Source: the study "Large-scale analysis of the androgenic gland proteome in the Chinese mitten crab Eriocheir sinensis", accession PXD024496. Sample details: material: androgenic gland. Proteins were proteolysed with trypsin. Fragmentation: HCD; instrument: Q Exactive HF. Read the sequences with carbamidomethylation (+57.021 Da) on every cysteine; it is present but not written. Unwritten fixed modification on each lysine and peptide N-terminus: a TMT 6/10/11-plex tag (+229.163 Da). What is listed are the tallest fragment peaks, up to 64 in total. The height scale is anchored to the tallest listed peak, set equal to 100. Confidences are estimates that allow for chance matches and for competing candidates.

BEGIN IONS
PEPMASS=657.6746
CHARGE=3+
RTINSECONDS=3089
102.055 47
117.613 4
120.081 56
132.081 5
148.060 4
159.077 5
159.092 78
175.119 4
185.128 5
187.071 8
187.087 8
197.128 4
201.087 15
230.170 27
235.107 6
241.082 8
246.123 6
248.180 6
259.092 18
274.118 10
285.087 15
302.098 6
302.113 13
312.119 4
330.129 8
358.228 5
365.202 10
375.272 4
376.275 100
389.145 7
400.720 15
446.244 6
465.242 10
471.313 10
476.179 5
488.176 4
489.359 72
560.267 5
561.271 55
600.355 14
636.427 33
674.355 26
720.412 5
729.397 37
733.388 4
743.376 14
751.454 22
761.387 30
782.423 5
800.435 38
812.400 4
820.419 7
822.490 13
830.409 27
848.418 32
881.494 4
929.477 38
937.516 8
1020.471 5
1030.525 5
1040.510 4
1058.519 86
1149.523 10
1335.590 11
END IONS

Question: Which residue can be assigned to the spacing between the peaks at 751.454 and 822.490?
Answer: The peaks are 71.036 apart, matching alanine (A) with residue mass 71.037.

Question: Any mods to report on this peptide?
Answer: Negative.

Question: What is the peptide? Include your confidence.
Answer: TDDISSWDADFLK
Confidence in the match: secure

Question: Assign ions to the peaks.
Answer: imm. F = 120.081 | DA-CO internal = 159.077 | imm. W = 159.092 | DA internal = 187.071 | tag ion = 230.170 | SW-CO internal = 246.123 | SW internal = 274.118 | DAD internal = 302.098 | WD internal = 302.113 | y(1) = 376.275 | SWD internal = 389.145 | b(2) = 446.244 | SSWD internal = 476.179 | WDAD internal = 488.176 | y(2) = 489.359 | b(3) = 561.271 | y(3) = 636.427 | b(4) = 674.355 | a(5) = 733.388 | b(5)-H2O = 743.376 | y(4) = 751.454 | b(5) = 761.387 | a(6) = 820.419 | y(5) = 822.490 | b(6)-H2O = 830.409 | b(6) = 848.418 | y(6) = 937.516 | b(8) = 1149.523 | b(10) = 1335.590

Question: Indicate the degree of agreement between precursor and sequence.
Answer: Expected m/z 657.6752; deviation -1.0 ppm.

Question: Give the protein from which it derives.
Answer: S-phase kinase-associated protein 1 (I6LKV1), residues 81 to 93.

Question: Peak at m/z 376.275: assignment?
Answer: That peak, m/z 376.275, is y(1): the last residue (K), charge 1+.